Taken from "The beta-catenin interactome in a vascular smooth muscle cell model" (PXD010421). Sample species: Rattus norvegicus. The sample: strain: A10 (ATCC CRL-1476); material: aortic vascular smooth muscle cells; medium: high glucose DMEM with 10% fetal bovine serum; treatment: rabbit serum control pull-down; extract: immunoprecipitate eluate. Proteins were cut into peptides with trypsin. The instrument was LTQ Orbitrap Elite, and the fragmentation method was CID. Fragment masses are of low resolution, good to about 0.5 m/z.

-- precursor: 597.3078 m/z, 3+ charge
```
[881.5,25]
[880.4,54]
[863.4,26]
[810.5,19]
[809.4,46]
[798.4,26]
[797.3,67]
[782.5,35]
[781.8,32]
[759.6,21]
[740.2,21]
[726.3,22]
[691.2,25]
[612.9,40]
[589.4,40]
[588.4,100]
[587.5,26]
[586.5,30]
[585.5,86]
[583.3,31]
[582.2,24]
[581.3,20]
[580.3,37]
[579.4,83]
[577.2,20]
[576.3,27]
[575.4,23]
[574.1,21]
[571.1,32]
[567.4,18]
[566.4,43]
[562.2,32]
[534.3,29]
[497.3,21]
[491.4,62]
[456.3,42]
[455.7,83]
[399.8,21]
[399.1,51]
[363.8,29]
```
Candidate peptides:
  [Carbamidomethyl]-IEAINQAIANEYEVR: long shot, 20%
  IE[Carbamidomethyl]AINQAIANEYEVR: long shot, 10%
  none of these: likely, 70%
Precursor neutral mass: 1788.902 Da
Peak annotations (best match):
```
[881.5,25] (y7 13C)
[880.4,54] (y7)
[863.4,26] (y7-NH3)
[810.5,19] (?)
[809.4,46] (y6)
[798.4,26] (b7 13C)
[797.3,67] (b7)
[782.5,35] (?)
[781.8,32] (?)
[759.6,21] (?)
[740.2,21] (?)
[726.3,22] (b6)
[691.2,25] (?)
[612.9,40] (b11++)
[589.4,40] (?)
[588.4,100] (?)
[587.5,26] (?)
[586.5,30] (?)
[585.5,86] (?)
[583.3,31] (?)
[582.2,24] (?)
[581.3,20] (?)
[580.3,37] (?)
[579.4,83] (?)
[577.2,20] (?)
[576.3,27] (?)
[575.4,23] (?)
[574.1,21] (?)
[571.1,32] (?)
[567.4,18] (y4 13C)
[566.4,43] (y4)
[562.2,32] (?)
[534.3,29] (?)
[497.3,21] (y8++)
[491.4,62] (b9++)
[456.3,42] (?)
[455.7,83] (b8++)
[399.8,21] (?)
[399.1,51] (b7++)
[363.8,29] (?)
```